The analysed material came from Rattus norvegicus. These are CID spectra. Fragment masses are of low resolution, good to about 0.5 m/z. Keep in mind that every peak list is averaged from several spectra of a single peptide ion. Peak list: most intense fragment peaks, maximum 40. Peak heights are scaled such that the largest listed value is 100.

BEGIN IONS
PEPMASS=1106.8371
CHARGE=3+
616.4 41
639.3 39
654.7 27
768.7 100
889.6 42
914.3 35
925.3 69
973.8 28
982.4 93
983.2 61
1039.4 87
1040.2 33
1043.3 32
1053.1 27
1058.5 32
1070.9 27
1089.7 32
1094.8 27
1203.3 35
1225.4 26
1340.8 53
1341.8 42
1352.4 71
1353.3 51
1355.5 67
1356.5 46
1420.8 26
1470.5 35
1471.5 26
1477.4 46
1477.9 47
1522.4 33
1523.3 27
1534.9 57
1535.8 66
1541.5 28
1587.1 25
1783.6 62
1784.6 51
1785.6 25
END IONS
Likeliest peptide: HIDIHPENTHILDGNAADLQAEC(+57.02)DSFEEK
Est. probability: 99%
Modified residues: carbamidomethylation on C23; Molecular formula: C140H212N40O52S; Matched intensity: 77%; Backbone bonds with an ion: 13 of 28; Residues whose order the peaks leave open: H1-I2, I4-H5, P6-I11, L12-D13, G14-A16, L19-A21, C23-D24, S25-E27
Marked peaks:
616.4 → b5
639.3 → y5
654.7 → b11++
768.7 → b13++
889.6 → b16++
914.3 → y7
925.3 → b17++
973.8 → b18-H2O++ or b18-NH3++
982.4 → b18++
1039.4 → b19++ or b9-H2O
1043.3 → y8
1094.8 → b20-NH3++
1203.3 → b22++
1225.4 → y10-NH3
1340.8 → b24++
1352.4 → y24++
1355.5 → y11
1356.5 → y11 iso1
1420.8 → y25++ or b12
1470.5 → y12
1471.5 → y12 iso1
1477.4 → y26++
1522.4 → b27++
1534.9 → y27++
1535.8 → b13
1541.5 → y13
1587.1 → b28++
1783.6 → y16
1784.6 → y16 iso1